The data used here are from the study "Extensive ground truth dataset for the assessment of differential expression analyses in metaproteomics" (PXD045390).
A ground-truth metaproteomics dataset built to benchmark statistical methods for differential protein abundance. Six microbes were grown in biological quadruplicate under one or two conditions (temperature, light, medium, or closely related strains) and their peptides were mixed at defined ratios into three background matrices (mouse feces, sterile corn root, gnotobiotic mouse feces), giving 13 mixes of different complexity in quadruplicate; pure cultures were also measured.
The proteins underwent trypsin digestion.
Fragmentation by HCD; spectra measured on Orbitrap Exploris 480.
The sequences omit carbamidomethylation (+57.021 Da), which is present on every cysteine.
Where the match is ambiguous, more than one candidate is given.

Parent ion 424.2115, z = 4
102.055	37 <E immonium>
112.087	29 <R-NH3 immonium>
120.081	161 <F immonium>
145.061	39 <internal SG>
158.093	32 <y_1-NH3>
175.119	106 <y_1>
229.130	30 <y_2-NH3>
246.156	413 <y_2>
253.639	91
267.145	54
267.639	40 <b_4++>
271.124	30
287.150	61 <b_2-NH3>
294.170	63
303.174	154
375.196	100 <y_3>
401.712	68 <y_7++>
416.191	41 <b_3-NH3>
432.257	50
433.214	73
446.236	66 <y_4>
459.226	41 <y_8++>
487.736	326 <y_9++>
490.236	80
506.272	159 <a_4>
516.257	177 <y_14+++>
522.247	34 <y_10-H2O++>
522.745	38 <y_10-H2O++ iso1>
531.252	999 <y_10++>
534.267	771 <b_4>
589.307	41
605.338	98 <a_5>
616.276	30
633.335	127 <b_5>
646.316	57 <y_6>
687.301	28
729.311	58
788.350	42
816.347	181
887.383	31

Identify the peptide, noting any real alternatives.
FRETVSGDREAAEAR
Est. probability: 99%

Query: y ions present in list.
y1, y2, y3, y4, y6, y7, y8, y9, y10 and y14.

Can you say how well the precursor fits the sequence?
The calculated m/z equals 424.2118; accordingly, the error equals -0.6 ppm.